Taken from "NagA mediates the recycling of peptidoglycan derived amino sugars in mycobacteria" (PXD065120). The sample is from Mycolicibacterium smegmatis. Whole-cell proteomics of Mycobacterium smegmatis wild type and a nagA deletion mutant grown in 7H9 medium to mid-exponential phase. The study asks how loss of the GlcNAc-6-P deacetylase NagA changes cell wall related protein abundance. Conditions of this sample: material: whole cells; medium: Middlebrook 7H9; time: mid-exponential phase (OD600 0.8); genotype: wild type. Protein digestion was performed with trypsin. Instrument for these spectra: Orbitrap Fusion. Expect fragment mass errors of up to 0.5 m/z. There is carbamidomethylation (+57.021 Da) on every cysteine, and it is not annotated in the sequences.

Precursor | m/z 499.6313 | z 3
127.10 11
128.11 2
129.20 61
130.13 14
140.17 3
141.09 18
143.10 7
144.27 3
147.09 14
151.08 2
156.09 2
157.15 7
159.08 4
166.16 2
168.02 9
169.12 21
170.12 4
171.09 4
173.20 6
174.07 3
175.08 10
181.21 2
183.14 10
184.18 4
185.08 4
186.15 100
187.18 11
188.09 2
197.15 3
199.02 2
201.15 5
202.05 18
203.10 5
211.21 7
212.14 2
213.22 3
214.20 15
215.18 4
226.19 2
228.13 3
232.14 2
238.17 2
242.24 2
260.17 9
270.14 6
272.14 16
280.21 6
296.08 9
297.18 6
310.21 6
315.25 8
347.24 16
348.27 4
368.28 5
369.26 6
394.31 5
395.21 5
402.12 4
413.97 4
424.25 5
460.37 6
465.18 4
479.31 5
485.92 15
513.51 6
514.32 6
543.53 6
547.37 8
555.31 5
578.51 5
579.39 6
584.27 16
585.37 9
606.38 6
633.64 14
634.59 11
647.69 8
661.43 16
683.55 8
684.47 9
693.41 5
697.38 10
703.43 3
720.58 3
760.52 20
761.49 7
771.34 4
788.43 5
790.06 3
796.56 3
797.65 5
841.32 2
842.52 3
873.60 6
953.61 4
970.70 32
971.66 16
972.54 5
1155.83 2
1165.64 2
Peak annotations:
* 147.09 = y1+
* 260.17 = y2+
* 347.24 = y3+
* 460.37 = y4+
* 547.37 = y5+
* 661.43 = y6+
* 760.52 = y7+
* 873.60 = y8+
* 970.70 = y9+
* 485.92 = y9++
* 1155.83 = y11+
* 578.51 = y11++
* 214.20 = b2+
* 369.26 = b7++
* 129.20 = y1-H2O+
* 242.24 = y2-H2O+
* 633.64 = y12-H2O++
* 197.15 = b2-NH3+
* 606.38 = b6-H2O+
* 186.15 = a2+
* 761.49 = y7+ isotope
* 971.66 = y9+ isotope
Top candidate: NVQGKPIVNSISLK
Confidence: confident
Modifications: none
Calculated mass: 1495.8722 Da
Explained intensity: 45%
Protein: Methionine synthase (metH, A0QZX6)
Protein positions: 458-471
Species: Mycolicibacterium smegmatis
Precursor neutral mass: 1495.872 Da